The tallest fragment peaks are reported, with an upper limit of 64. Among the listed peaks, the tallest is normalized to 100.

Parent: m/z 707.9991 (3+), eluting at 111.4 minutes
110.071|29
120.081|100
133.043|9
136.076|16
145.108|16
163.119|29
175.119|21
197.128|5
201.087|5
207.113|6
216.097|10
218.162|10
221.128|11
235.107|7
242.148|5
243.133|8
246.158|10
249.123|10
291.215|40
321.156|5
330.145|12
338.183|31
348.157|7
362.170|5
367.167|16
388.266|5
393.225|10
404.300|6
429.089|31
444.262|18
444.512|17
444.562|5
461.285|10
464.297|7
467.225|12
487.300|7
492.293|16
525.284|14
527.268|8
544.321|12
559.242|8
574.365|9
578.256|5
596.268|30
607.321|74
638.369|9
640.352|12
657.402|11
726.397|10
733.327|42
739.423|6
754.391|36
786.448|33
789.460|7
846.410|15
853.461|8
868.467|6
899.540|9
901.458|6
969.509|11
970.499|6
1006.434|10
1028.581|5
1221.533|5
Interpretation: [iTRAQ4plex]-TFVDFFSQC[Carbamidomethyl]LHEEYR [99%]
Modified residues: an iTRAQ 4-plex tag on the N-terminus and carbamidomethylation on C9
Calculated mass: 2120.9748 Da
Bonds covered: 13 of 14
Protein: Very-long-chain 3-oxoacyl-CoA reductase (HSD17B12, Q53GQ0)
Protein positions: 207-221
Organism: Homo sapiens
Measured neutral mass: 2120.975 Da
Residues whose order the peaks leave open: S7-Q8
Explained peaks:
110.071|29 "immonium H"
120.081|100 "immonium F"
133.043|9 "immonium C(cam)"
136.076|16 "immonium Y"
145.108|16 "cleaved tag"
163.119|29 "?"
175.119|21 "y1"
197.128|5 "?"
201.087|5 "?"
207.113|6 "internal FS-CO"
216.097|10 "internal SQ"
218.162|10 "a1"
221.128|11 "?"
235.107|7 "internal FS"
242.148|5 "?"
243.133|8 "?"
246.158|10 "b1"
249.123|10 "?"
291.215|40 "?"
321.156|5 "y2-NH3"
330.145|12 "?"
338.183|31 "y2"
348.157|7 "?"
362.170|5 "internal FVD"
367.167|16 "y5 2+"
388.266|5 "?"
393.225|10 "b2"
404.300|6 "?"
429.089|31 "?"
444.262|18 "?"
444.512|17 "?"
444.562|5 "?"
461.285|10 "?"
464.297|7 "a3"
467.225|12 "y3"
487.300|7 "?"
492.293|16 "b3"
525.284|14 "?"
527.268|8 "?"
544.321|12 "?"
559.242|8 "y8-NH3 2+"
574.365|9 "?"
578.256|5 "y4-H2O"
596.268|30 "y4"
607.321|74 "b4"
638.369|9 "?"
640.352|12 "?"
657.402|11 "?"
726.397|10 "a5"
733.327|42 "y5"
739.423|6 "?"
754.391|36 "b5"
786.448|33 "?"
789.460|7 "?"
846.410|15 "y6"
853.461|8 "?"
868.467|6 "?"
899.540|9 "?"
901.458|6 "b6"
969.509|11 "?"
970.499|6 "?"
1006.434|10 "y7"
1028.581|5 "?"
1221.533|5 "y9"

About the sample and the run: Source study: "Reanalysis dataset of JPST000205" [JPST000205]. The sample analysed here came from Homo sapiens. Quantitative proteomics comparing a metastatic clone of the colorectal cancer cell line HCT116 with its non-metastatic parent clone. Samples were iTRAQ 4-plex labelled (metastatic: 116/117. Enzyme used for proteolysis: trypsin. Acquisition instrument: LTQ Orbitrap Velos.